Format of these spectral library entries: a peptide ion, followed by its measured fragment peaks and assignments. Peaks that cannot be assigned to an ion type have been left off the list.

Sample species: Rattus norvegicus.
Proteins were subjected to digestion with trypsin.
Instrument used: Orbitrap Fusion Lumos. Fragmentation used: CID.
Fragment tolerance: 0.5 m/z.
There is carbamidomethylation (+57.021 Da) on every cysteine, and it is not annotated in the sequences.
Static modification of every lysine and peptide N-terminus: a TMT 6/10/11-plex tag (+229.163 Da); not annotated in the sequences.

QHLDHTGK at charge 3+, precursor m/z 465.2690
459.32, 100 <precursor-H2O+++>;
433.27, 11 <y2>;
534.28, 9 <y3>;
430.86, 9 <b5++>;
327.22, 9 <y4-H2O++>;
336.24, 6 <y4++>;
723.36, 6 <b4>;
450.46, 4 <y6++>;
362.25, 4 <b4++>;
608.34, 3 <b3>;
481.27, 3 <b6++>;
495.28, 2 <b2>;
724.28, 2 <b4 13C>;
535.33, 1 <y3 13C>
Match probability: 99%

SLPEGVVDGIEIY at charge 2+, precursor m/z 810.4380
1196.70, 100 <b10>;
911.49, 80 <b7>;
709.36, 41 <y6>;
801.38, 41 <precursor-H2O++>;
1325.72, 31 <b11>;
713.31, 21 <b5>;
424.26, 18 <y3>;
430.27, 18 <b2>;
1190.63, 13 <y11>;
406.26, 12 <y3-H2O>;
794.47, 11 <b6-H2O>;
1026.50, 9 <b8>
Match probability: 99%